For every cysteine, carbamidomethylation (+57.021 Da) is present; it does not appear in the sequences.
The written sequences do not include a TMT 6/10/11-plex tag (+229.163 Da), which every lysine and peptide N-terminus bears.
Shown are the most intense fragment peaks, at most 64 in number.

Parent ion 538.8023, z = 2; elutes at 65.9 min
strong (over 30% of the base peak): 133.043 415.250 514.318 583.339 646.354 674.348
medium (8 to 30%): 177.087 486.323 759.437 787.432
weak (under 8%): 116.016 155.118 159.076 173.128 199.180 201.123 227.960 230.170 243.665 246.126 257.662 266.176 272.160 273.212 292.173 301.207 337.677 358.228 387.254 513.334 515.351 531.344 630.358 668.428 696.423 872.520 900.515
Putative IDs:
1. AGGVCLLSA: 99%
Theoretical neutral mass: 1075.5899 Da | Mass error: +0.2 ppm | Matched intensity: 82% | Bond coverage: 7 of 8 | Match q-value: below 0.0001 | Source protein: Large ribosomal subunit protein uL15 (RpL27A, P41092) | Location: 141-149 | Taxon: Drosophila melanogaster | Stretches of unproven order: S8-A9
Matched peaks: 177.09: y2+, 301.21: b1+, 358.23: b2+, 415.25: b3+, 514.32: b4+, 674.35: b5+, 787.43: b6+, 900.52: b7+, 159.08: y2-H2O+, 272.16: y3-H2O+, 273.21: a1+, 387.25: a3+, 486.32: a4+, 646.35: a5+, 759.44: a6+, 872.52: a7+, 173.13: internal LS-CO, 201.12: internal LS, 133.04: imm. C(cam), 230.17: whole tag

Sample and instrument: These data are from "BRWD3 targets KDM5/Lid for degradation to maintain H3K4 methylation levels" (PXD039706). Derived from Drosophila melanogaster. Sample conditions: material: embryos; time: 18-24 h after egg laying; extract: anti-HA immunoprecipitation; mixed conditions: BRWD3-HA IP and Oregon-R control IP, 3 replicates each. Proteolytic enzyme: trypsin. The mass spectrometer used was Orbitrap Fusion, with HCD as the fragmentation method.